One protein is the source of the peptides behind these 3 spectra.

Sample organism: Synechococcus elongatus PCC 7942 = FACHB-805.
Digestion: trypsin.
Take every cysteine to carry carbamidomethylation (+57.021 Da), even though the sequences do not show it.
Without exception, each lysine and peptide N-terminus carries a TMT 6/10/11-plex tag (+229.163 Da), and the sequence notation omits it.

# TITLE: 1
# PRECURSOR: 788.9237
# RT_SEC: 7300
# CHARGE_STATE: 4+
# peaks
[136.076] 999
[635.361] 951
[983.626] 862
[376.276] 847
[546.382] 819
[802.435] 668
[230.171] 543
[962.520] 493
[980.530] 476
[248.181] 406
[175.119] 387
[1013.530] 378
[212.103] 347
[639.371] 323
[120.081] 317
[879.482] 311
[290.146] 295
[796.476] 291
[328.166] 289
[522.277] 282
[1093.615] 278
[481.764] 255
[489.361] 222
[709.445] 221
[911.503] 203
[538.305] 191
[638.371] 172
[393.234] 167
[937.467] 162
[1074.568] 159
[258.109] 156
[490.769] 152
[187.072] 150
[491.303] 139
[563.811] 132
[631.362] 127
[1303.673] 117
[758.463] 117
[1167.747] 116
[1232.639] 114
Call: YELPFTLLTDADAAVASAYDSYGLK (confidence 0.90)
Explained peaks: y1+ at 376.276, y2+ at 489.361, y3+ at 546.382, y4+ at 709.445, y5+ at 796.476, y6+ at 911.503, y7+ at 1074.568, y9+ at 1232.639, y10+ at 1303.673, b1+ at 393.234, b2+ at 522.277, b3+ at 635.361, b5+ at 879.482, b6+ at 980.530, b7+ at 1093.615, b6-H2O+ at 962.520, DA internal at 187.072, ADA internal at 258.109, F immonium at 120.081, Y immonium at 136.076, whole tag at 230.171

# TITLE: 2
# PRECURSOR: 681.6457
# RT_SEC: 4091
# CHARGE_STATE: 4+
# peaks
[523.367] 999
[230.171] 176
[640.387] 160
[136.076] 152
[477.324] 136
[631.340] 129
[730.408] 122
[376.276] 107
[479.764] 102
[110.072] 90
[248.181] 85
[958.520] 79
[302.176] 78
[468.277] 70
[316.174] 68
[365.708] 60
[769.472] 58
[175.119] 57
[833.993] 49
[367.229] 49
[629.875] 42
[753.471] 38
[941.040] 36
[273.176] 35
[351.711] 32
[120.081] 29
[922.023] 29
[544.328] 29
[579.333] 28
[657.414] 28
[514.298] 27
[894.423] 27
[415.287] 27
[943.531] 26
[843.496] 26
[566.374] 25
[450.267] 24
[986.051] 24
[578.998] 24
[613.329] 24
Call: HTYVIDVEGKIEQIYTK (confidence 0.99)
Explained peaks: y1+ at 376.276, y2+ at 477.324, y3+ at 640.387, y4+ at 753.471, y9++ at 769.472, y10++ at 833.993, y12++ at 941.040, b1+ at 367.229, b2+ at 468.277, b3+ at 631.340, b3++ at 316.174, b4+ at 730.408, b4++ at 365.708, b5+ at 843.496, b6+ at 958.520, b6++ at 479.764, b12++ at 922.023, b13++ at 986.051, b2-H2O+ at 450.267, b3-H2O+ at 613.329, GK internal at 415.287, EGK internal at 544.328, EGKI internal at 657.414, H immonium at 110.072, Y immonium at 136.076, whole tag at 230.171

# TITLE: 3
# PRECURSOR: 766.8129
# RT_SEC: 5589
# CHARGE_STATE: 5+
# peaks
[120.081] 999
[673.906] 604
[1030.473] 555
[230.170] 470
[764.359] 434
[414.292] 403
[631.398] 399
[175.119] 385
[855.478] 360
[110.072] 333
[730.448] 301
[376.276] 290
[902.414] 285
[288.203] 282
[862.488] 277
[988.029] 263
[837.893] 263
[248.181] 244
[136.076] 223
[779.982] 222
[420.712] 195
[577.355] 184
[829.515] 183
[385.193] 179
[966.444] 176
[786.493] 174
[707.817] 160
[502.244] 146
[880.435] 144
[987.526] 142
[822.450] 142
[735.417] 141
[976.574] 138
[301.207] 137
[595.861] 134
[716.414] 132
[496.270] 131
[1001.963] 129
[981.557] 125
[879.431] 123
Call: EACGFRDDFSLFEQAGIVVLGVSKDPASK (confidence 0.99)
Explained peaks: y1+ at 376.276, y4+ at 631.398, y7++ at 595.861, y9++ at 673.906, y10++ at 730.448, y11++ at 779.982, y12++ at 829.515, b10++ at 707.817, b11++ at 764.359, b12++ at 837.893, b13++ at 902.414, b14++ at 966.444, b15++ at 1001.963, b16++ at 1030.473, F immonium at 120.081, whole tag at 230.170

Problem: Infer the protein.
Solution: thioredoxin-dependent peroxiredoxin (Synpcc7942_1806, Q31M83).

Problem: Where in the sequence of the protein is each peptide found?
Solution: EACGFRDDFSLFEQAGIVVLGVSKDPASK (48-76), YELPFTLLTDADAAVASAYDSYGLK (84-108), HTYVIDVEGKIEQIYTK (121-137).

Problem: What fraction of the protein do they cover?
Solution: Residues covered: 71; residues in the protein: 157; coverage: 45%.